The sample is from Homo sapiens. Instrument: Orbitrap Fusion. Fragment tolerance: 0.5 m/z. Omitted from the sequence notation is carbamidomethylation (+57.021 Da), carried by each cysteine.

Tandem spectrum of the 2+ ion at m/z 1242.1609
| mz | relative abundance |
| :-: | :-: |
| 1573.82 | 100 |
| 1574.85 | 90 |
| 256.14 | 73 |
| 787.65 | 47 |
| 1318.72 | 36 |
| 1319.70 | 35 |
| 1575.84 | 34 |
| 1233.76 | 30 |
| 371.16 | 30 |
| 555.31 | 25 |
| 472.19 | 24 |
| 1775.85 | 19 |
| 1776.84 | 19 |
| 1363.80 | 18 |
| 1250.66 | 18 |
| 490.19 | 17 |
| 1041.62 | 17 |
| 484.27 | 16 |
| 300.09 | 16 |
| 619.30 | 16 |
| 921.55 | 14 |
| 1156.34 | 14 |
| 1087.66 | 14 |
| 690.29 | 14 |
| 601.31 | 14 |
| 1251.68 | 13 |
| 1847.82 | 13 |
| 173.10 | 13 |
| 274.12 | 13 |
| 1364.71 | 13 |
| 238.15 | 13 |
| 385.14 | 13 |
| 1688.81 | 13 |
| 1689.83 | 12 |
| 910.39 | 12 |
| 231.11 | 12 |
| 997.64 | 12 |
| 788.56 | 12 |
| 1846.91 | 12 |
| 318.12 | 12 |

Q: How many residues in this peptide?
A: 23 residues long.

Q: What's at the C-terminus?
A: Lysine, i.e. K.

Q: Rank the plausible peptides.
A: TATESFASDPILYR[Label:13C(6)15N(4)]PVAVALDTK[Label:13C(6)15N(2)] (0.99)

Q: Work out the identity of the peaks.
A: 1573.82 -> y(14), 1574.85 -> y(14) M+1, 256.14 -> y(2), 787.65 -> y(14)++, 371.16 -> y(3), 555.31 -> y(5), 472.19 -> b(5)-H2O, 1775.85 -> y(16), 1776.84 -> y(16) M+1, 1363.80 -> y(12), 1250.66 -> y(11), 490.19 -> b(5), 484.27 -> y(4), 619.30 -> b(6)-H2O, 921.55 -> y(9), 1156.34 -> y(21)++, 1087.66 -> y(10), 690.29 -> b(7)-H2O, 1251.68 -> y(11) M+1, 1847.82 -> y(17) M+1, 173.10 -> b(2), 274.12 -> b(3), 1364.71 -> y(12) M+1, 238.15 -> y(2)-H2O, 385.14 -> b(4)-H2O, 1688.81 -> y(15), 1689.83 -> y(15) M+1, 910.39 -> b(9), 997.64 -> y(18)++, 1846.91 -> y(17)

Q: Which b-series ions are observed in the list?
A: b2, b3, b5 and b9.

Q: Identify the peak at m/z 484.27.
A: That's y(4) at m/z 484.27, in other words the last 4 residues (LDTK), charge 1+.

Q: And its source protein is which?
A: Pyruvate kinase PKM (PKM, P14618), residues 93 to 115.

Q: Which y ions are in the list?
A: y2, y3, y4, y5, y9, y10, y11, y12, y14, y15, y16, y17, y18 and y21.